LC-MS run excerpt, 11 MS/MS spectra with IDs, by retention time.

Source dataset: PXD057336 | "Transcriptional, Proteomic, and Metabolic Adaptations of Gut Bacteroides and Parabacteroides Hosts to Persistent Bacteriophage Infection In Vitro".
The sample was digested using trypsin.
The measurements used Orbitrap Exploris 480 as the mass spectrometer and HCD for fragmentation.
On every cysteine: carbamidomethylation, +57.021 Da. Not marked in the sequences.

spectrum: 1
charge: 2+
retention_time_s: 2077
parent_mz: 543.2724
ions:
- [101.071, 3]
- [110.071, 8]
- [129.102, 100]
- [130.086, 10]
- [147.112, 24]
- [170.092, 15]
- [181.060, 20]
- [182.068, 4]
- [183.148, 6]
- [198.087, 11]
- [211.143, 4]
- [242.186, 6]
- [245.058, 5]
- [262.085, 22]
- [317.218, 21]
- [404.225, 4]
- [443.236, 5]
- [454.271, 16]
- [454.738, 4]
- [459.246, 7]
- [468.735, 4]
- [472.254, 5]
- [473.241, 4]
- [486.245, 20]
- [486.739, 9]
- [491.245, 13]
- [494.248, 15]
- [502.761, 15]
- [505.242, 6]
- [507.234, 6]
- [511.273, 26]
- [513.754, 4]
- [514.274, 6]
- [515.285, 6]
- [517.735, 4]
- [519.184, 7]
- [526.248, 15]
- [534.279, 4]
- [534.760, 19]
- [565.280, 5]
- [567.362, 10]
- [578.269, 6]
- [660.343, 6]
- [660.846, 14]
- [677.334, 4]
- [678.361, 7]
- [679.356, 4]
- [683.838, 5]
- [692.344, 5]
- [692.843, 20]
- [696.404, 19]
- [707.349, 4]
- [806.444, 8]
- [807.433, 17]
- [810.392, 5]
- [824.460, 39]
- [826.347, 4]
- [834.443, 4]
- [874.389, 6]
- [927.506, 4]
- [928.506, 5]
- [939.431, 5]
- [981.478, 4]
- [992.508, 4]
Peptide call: NM[Oxidation]QEIHGIK
Reliability: very high, 99%
Formula: C45H76N14O15S
Intensity explained: 58%
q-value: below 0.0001
Ion assignments: 147.112 is y1, 317.218 is y3, 454.271 is y4, 567.362 is y5, 696.404 is y6, 824.460 is y7, 486.245 is y8 2+, 262.085 is b2, 519.184 is b4, 826.347 is b7, 939.431 is b8, 129.102 is y1-H2O, 130.086 is y1-NH3, 242.186 is y2-H2O, 806.444 is y7-H2O, 807.433 is y7-NH3, 404.225 is y7-NH3 2+, 198.087 is b2-CH4SO, 245.058 is b2-NH3, 511.273 is precursor-CH4SO 2+, 534.760 is precursor-NH3 2+, 101.071 is Imm-Q, 110.071 is Imm-H

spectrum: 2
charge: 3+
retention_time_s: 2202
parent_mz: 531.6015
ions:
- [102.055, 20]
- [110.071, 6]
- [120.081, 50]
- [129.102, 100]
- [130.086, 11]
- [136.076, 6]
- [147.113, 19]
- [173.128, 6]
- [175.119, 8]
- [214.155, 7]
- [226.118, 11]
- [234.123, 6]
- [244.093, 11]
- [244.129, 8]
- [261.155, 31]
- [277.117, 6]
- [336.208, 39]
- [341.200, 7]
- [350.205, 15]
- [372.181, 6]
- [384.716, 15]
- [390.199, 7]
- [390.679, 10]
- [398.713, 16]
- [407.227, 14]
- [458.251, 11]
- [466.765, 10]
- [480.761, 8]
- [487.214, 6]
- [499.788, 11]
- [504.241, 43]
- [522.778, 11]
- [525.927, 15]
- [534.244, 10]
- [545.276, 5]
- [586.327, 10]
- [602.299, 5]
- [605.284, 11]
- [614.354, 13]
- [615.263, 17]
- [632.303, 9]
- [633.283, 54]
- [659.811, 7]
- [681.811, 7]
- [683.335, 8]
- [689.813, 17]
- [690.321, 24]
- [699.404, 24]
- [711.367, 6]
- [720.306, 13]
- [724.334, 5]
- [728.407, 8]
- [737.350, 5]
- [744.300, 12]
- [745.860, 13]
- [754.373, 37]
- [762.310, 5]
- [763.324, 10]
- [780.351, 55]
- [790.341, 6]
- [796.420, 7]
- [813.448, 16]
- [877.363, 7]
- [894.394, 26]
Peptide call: SQRITQVM[Oxidation]EEIDK
Reliability: high, 90%
Formula: C65H113N19O25S
Intensity explained: 36%
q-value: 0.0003
Ion assignments: 147.113 is y1, 780.351 is y6, 390.679 is y6 2+, 504.241 is y8 2+, 586.327 is b5, 813.448 is b7, 407.227 is b7 2+, 545.276 is b9 2+, 129.102 is y1-H2O, 130.086 is y1-NH3, 244.129 is y2-H2O, 763.324 is y6-NH3, 602.299 is y10-H2O 2+, 796.420 is b7-NH3, 398.713 is b7-NH3 2+, 525.927 is precursor-NH3 3+, 102.055 is Imm-E

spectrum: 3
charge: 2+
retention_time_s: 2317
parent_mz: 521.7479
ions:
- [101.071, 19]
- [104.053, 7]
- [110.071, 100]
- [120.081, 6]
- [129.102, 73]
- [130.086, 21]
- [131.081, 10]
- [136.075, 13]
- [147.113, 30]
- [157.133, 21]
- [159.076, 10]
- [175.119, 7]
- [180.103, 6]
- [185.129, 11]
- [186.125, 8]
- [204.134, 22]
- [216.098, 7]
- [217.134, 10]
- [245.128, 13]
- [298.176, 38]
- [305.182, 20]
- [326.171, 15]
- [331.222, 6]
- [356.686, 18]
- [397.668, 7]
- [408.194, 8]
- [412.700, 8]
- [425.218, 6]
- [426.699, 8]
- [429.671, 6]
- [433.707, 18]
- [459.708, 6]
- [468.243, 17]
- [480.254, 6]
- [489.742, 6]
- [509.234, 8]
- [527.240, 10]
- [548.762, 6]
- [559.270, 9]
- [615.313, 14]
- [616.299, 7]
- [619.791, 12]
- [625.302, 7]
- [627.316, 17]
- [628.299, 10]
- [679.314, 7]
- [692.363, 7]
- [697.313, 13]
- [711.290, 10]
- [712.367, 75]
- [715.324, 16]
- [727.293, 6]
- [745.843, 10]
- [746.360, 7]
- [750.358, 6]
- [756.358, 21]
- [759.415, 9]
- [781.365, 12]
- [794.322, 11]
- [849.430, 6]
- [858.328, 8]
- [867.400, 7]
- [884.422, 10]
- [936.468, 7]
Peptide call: ASQEFM[Oxidation]SVK
Reliability: very high, 99%
Formula: C44H71N11O16S
Intensity explained: 27%
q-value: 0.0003
Ion assignments: 147.113 is y1, 627.316 is y5, 756.358 is y6, 884.422 is y7, 159.076 is b2, 129.102 is y1-H2O, 130.086 is y1-NH3, 692.363 is y6-CH4SO, 433.707 is y7-H2O 2+, 131.081 is a2, 101.071 is Imm-Q, 104.053 is Imm-M, 120.081 is Imm-F

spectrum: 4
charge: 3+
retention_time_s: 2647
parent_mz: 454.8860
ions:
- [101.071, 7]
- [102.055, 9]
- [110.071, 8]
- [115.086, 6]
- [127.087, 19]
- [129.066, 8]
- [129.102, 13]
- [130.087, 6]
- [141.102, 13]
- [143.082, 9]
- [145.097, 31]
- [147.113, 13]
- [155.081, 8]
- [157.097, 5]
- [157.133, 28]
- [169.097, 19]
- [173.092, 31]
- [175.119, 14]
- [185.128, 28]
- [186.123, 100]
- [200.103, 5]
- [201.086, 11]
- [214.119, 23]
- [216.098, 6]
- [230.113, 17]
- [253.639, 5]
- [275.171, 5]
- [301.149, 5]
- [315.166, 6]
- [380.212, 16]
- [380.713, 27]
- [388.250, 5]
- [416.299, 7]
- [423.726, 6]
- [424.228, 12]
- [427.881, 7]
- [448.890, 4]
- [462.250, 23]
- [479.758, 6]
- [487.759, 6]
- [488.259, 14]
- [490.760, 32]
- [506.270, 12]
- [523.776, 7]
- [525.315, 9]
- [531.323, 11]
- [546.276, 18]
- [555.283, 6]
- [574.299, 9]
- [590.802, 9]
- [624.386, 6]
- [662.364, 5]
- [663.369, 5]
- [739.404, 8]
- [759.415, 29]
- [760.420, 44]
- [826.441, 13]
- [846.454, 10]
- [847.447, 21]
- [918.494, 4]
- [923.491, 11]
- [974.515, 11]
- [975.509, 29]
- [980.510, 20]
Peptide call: NEGSQSPFPIMR
Reliability: high, 90%
Formula: C58H91N17O19S
Intensity explained: 21%
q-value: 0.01
Ion assignments: 175.119 is y1, 663.369 is y5, 760.420 is y6, 380.713 is y6 2+, 847.447 is y7, 424.228 is y7 2+, 975.509 is y8, 488.259 is y8 2+, 216.098 is a2, 448.890 is precursor-H2O 3+, 101.071 is Imm-Q, 102.055 is Imm-E
Likely interfering peptide: NVTAGASPMDIKR (3+, m/z 453.91): 214.119 is b2, 315.166 is b3, 416.299 is y3, 531.323 is y4, 662.364 is y5, 759.415 is y6, 846.454 is y7, 974.515 is y9

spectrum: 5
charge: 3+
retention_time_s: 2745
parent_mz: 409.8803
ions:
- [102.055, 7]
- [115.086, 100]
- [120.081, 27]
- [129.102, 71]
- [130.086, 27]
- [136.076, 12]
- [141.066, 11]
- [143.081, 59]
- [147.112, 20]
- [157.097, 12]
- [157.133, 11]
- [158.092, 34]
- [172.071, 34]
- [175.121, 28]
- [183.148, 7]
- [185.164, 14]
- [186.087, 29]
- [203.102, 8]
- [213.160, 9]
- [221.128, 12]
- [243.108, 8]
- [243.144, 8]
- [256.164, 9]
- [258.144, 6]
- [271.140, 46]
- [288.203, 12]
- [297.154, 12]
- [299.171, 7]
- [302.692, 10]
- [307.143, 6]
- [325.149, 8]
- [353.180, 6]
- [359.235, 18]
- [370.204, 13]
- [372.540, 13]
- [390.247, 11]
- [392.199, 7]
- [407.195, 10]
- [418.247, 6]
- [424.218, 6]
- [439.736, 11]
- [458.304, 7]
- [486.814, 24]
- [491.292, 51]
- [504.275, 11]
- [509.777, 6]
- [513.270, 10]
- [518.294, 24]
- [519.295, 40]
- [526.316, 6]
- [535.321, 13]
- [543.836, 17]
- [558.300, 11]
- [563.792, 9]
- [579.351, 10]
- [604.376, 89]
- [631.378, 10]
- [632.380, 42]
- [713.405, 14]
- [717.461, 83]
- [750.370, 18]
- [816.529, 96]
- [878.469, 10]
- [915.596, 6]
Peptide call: TTFKETLMEK
Reliability: high, 90%
Formula: C54H90N12O18S
Intensity explained: 17%
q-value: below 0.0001
Ion assignments: 147.112 is y1, 407.195 is y3, 750.370 is y6, 878.469 is y7, 439.736 is y7 2+, 513.270 is y8 2+, 563.792 is y9 2+, 203.102 is b2, 129.102 is y1-H2O, 130.086 is y1-NH3, 258.144 is y2-H2O, 102.055 is Imm-E, 120.081 is Imm-F
Likely interfering peptide: AANGVVILTSKR (3+, m/z 410.25): 143.081 is b2, 390.247 is y3, 491.292 is y4, 604.376 is y5, 717.461 is y6, 816.529 is y7, 915.596 is y8

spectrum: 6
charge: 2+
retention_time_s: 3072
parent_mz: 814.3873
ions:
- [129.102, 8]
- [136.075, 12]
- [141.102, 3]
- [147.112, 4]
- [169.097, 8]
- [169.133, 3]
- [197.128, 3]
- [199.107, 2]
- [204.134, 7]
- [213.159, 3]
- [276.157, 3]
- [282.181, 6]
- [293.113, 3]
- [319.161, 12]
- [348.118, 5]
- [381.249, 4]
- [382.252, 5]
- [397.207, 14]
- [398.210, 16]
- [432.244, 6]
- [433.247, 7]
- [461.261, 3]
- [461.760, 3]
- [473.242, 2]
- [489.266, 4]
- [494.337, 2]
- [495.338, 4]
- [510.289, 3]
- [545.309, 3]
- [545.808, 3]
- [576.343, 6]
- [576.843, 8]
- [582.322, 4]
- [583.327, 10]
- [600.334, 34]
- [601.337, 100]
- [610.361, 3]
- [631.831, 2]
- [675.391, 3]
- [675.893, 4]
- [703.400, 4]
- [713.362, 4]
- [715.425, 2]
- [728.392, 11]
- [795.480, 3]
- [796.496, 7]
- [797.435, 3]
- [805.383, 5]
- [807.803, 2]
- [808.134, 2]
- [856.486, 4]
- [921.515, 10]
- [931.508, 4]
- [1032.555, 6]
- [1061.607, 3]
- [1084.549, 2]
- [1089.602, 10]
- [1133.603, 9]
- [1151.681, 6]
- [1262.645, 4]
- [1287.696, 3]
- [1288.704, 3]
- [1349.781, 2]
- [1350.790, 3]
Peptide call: DSYETTDLGEKIEK
Reliability: high, 90%
Formula: C69H110N16O29
Intensity explained: 15%
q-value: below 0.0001
Ion assignments: 147.112 is y1, 276.157 is y2, 703.400 is y6, 931.508 is y8, 1032.555 is y9, 1133.603 is y10, 1262.645 is y11, 631.831 is y11 2+, 713.362 is y12 2+, 129.102 is y1-H2O, 348.118 is b3-H2O, 805.383 is precursor-H2O 2+, 136.075 is Imm-Y

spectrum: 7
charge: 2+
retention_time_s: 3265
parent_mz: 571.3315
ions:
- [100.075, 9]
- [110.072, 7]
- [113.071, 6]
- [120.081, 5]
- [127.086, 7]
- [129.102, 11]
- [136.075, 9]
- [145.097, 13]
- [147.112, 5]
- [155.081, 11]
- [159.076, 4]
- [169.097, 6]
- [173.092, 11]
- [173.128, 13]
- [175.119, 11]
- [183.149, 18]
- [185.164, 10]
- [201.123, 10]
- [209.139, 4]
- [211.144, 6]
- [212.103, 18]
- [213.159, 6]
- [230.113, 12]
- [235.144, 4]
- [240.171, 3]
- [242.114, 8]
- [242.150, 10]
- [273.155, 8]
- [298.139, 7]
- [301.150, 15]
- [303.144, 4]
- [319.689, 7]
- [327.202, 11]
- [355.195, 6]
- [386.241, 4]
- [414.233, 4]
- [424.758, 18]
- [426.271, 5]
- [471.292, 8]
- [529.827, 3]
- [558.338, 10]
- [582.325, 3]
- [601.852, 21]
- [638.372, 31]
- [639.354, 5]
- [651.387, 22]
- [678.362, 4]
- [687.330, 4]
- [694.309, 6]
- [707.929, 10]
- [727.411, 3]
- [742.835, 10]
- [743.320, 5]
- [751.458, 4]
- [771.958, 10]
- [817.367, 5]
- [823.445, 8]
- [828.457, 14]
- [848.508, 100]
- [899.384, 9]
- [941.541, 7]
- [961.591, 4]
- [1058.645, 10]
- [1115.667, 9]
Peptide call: VTLRIDEAPK
Reliability: high, 90%
Formula: C50H88N14O16
Intensity explained: 10%
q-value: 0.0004
Ion assignments: 147.112 is y1, 828.457 is y7, 941.541 is y8, 201.123 is b2, 414.233 is b7 2+, 129.102 is y1-H2O, 173.128 is a2

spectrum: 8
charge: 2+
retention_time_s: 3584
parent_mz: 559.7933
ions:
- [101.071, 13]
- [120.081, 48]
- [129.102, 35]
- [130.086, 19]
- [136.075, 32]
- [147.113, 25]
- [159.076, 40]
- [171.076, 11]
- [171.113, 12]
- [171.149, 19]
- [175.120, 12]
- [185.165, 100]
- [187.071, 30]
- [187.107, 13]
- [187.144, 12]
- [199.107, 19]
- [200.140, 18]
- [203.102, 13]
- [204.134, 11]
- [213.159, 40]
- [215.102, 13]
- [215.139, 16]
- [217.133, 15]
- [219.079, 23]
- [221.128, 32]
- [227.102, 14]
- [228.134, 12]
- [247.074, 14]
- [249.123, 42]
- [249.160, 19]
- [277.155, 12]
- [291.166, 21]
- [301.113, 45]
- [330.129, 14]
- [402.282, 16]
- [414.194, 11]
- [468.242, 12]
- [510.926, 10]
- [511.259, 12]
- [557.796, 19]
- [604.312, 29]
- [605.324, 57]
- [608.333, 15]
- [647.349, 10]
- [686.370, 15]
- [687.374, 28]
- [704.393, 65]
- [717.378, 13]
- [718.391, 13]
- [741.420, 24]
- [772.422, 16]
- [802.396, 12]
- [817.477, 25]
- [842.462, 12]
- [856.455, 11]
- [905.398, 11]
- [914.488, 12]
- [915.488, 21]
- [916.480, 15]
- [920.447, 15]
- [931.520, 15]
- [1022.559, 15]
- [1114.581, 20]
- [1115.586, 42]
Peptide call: DANLVNSLSGK with an M+1 precursor
Reliability: high, 90%
Formula: C46H80N14O18
Intensity explained: 32%
Ion assignments: 147.113 is y1, 204.134 is y2, 291.166 is y3, 605.324 is y6, 704.393 is y7, 817.477 is y8, 931.520 is y9, 187.071 is b2, 301.113 is b3, 414.194 is b4, 129.102 is y1-H2O, 130.086 is y1-NH3, 187.107 is y2-NH3, 914.488 is y9-NH3, 159.076 is a2, 915.488 is y9-NH3 isotope

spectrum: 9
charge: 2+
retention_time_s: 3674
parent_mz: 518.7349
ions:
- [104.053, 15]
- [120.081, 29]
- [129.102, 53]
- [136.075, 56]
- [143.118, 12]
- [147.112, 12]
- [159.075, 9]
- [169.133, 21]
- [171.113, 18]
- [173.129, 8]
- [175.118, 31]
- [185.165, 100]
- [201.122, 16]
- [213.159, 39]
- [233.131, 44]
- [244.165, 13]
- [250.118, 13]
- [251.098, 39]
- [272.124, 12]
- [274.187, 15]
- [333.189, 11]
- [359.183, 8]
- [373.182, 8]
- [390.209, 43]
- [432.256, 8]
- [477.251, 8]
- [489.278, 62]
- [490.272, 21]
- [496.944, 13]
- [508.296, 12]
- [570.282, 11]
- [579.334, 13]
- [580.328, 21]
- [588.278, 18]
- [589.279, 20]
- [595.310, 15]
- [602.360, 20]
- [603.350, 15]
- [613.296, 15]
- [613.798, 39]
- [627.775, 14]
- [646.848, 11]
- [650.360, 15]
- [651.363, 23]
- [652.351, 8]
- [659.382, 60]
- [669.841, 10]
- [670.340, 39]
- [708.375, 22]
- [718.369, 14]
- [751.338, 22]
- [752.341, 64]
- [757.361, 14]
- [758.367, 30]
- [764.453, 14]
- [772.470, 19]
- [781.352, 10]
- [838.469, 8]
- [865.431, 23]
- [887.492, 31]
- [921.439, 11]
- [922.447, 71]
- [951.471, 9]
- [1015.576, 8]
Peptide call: DYYTEFAK
Reliability: high, 90%
Formula: C49H65N9O16
Intensity explained: 17%
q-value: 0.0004
Ion assignments: 147.112 is y1, 595.310 is y5, 758.367 is y6, 921.439 is y7, 129.102 is y1-H2O, 201.122 is y2-NH3, 251.098 is a2, 120.081 is Imm-F, 136.075 is Imm-Y

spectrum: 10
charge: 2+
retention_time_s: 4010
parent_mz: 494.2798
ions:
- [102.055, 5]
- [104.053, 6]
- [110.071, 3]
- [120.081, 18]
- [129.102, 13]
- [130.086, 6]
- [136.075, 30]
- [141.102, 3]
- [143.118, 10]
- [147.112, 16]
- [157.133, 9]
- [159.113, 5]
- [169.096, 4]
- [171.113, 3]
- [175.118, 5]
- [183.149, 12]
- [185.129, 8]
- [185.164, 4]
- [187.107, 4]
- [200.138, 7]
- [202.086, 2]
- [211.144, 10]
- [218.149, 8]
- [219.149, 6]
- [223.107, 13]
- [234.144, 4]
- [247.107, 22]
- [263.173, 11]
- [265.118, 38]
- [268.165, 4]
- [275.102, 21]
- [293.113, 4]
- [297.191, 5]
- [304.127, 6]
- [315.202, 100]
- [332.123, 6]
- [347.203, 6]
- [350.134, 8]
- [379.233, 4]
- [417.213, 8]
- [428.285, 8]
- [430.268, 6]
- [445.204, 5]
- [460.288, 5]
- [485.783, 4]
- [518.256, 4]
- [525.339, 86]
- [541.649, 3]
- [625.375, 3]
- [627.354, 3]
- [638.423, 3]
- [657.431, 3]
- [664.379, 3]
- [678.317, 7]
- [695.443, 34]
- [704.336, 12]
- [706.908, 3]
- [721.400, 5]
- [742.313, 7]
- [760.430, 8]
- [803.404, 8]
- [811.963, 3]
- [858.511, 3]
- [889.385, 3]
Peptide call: EYGLPLPAK
Reliability: very high, 99%
Formula: C47H74N10O13
Intensity explained: 68%
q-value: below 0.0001
Ion assignments: 147.112 is y1, 218.149 is y2, 315.202 is y3, 428.285 is y4, 525.339 is y5, 263.173 is y5 2+, 638.423 is y6, 695.443 is y7, 858.511 is y8, 293.113 is b2, 350.134 is b3, 129.102 is y1-H2O, 130.086 is y1-NH3, 200.138 is y2-H2O, 297.191 is y3-H2O, 275.102 is b2-H2O, 332.123 is b3-H2O, 445.204 is b4-H2O, 102.055 is a1, 265.118 is a2, 141.102 is internal PA-CO, 143.118 is internal GL-CO, 169.096 is internal PA, 171.113 is internal GL, 183.149 is internal LP-CO, 211.144 is internal LP, 268.165 is internal GLP, 379.233 is internal PLPA, 136.075 is Imm-Y
Likely interfering peptide: KDGIVNMGGFIATR (3+, m/z 493.60): 175.118 is y1, 347.203 is y3, 460.288 is y4, 664.379 is y6, 721.400 is y7

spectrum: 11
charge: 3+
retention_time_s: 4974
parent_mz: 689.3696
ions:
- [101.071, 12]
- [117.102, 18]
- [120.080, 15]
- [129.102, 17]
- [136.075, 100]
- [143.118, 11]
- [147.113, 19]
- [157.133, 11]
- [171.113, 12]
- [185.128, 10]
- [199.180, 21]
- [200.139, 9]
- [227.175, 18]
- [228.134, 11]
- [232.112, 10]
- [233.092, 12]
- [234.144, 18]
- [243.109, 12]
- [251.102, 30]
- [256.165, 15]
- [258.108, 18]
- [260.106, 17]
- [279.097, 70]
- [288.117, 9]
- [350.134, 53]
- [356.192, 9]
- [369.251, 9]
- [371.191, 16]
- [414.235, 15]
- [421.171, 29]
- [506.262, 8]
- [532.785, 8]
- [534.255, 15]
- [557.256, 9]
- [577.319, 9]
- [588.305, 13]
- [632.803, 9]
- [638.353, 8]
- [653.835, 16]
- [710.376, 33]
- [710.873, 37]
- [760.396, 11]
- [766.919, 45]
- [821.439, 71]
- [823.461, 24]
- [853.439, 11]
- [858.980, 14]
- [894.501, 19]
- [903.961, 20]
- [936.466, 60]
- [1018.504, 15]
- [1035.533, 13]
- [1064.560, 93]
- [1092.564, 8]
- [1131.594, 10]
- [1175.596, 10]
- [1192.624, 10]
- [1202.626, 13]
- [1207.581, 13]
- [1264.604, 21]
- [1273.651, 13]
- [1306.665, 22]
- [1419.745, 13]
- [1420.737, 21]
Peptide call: YDAAIILNQPSLEKFESK
Reliability: high, 90%
Formula: C94H148N22O30
Intensity explained: 69%
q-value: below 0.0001
Ion assignments: 147.113 is y1, 234.144 is y2, 638.353 is y5, 1064.560 is y9, 532.785 is y9 2+, 1192.624 is y10, 1306.665 is y11, 653.835 is y11 2+, 1419.745 is y12, 710.376 is y12 2+, 766.919 is y13 2+, 823.461 is y14 2+, 858.980 is y15 2+, 894.501 is y16 2+, 279.097 is b2, 350.134 is b3, 421.171 is b4, 534.255 is b5, 129.102 is y1-H2O, 1175.596 is y10-NH3, 588.305 is y10-NH3 2+, 251.102 is a2, 506.262 is a5, 157.133 is internal AI-CO, 185.128 is internal AI, 199.180 is internal II-CO, 200.139 is internal LN-CO, 227.175 is internal II, 228.134 is internal LN, 243.109 is internal NQ, 256.165 is internal AAI, 258.108 is internal DAA, 356.192 is internal LNQ, 369.251 is internal AAII, 371.191 is internal DAAI, 101.071 is Imm-Q, 120.080 is Imm-F, 136.075 is Imm-Y, 710.873 is y12 2+ isotope, 1420.737 is y12 isotope